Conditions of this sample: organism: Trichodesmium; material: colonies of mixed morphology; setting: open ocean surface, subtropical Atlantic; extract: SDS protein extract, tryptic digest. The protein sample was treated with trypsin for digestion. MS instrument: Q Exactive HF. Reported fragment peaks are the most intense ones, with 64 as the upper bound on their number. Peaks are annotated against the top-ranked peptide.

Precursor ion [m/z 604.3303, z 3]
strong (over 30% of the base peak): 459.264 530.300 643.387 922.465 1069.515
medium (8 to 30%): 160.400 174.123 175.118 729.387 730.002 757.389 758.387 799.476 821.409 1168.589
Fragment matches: 175.118 y1 +R, 459.264 y5, 530.300 y6 +A, 643.387 y7 +I, 799.476 y9 +GV, 757.389 b7, 1069.515 b11, 1168.589 b12 +V, 729.387 a7
Interpretation: VMMRPAAPGTGVIAGGAVR
Match probability: 90%
Next best: none
Modifications: none
Formula: C77H135N25O21S2
Cleavages seen: 7 of 18
Neutral mass: 1809.969 Da
Residues the ladder does not order: V1-A7, P8-T10, G15-V18